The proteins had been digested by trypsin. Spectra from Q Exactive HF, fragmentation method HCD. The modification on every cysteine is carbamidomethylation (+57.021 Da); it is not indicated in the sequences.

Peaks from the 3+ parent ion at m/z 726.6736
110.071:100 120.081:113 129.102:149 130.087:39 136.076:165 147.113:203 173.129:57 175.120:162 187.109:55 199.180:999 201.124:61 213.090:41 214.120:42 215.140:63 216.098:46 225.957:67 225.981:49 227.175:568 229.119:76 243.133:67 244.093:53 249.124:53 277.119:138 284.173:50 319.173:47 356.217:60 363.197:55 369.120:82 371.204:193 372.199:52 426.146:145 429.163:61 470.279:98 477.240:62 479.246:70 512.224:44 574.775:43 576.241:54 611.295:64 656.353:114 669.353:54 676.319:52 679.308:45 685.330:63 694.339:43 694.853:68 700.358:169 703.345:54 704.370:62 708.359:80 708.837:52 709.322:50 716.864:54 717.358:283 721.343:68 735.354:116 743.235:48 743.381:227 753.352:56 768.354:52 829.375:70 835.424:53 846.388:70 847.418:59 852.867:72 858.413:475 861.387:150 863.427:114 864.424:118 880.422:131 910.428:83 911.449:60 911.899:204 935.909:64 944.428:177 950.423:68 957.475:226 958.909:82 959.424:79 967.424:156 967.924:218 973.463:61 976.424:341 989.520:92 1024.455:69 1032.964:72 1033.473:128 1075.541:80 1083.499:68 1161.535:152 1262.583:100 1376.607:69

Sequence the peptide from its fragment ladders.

The precursor has m/z 726.6736 and charge 3+, which gives a neutral mass of 2176.999 Da.

For the y series, read from the C-terminus and start from water plus a proton (19.018):
y1 147.113: +128.095 = K
y2 284.173: +137.060 = H
y3 371.204: +87.031 = S
y4 470.279: +99.075 = V
y5 656.353: +186.074 = W
y6 743.381: +87.028 = S
y7 858.413: +115.032 = tentatively D
y8 957.475: +99.062 = V
y10 1161.535: +204.060 = possibly G + M(+15.99) (order not shown)
y11 1262.583: +101.048 = T
The whole peptide (MH+) lies 915.42 above the last y ion, matching a gap (residues unknown)

b series, N-terminal end first, starting from the mass of a proton (1.007):
b2 227.175: +226.168 = tentatively L/I + L/I
b3 356.217: +129.042 = E

Across the two ladders, b 356.217 to the complement of y 1262.583: 560.21 = a gap (residues unknown)

Together the steps give <226.168>E<560.21>T<204.060>V<115.032>SWVSHK, with each open stretch written as its mass.

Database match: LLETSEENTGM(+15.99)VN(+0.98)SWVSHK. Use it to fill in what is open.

- LL: calculated 226.168, observed 226.168
- TSEEN: calculated 560.208, observed 560.21
- GM(+15.99): calculated 204.057, observed 204.060
- N(+0.98): calculated 115.027, observed 115.032
Its calculated mass is 2176.995 Da, and the precursor gives 2176.999.

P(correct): 99%
Fragment matches: 147.113: y1; 284.173: y2; 371.204: y3; 470.279: y4; 656.353: y5; 743.381: y6; 372.199: y6++; 858.413: y7; 957.475: y8; 479.246: y8++; 1161.535: y10; 1262.583: y11; 861.387: y15++; 911.899: y16++; 976.424: y17++; 1032.964: y18++; 227.175: b2; 356.217: b3; 129.102: y1-H2O; 130.087: y1-NH3; 829.375: y15-CH4SO++; 852.867: y15-NH3++; 944.428: y17-CH4SO++; 967.424: y17-H2O++; 1024.455: y18-NH3++; 199.180: a2; 187.109: VS internal; 215.140: LE-CO internal; 216.098: NT internal; 243.133: LE internal; 244.093: EN internal; 110.071: Imm-H; 967.924: y17-H2O++ isotope; 1033.473: y18++ isotope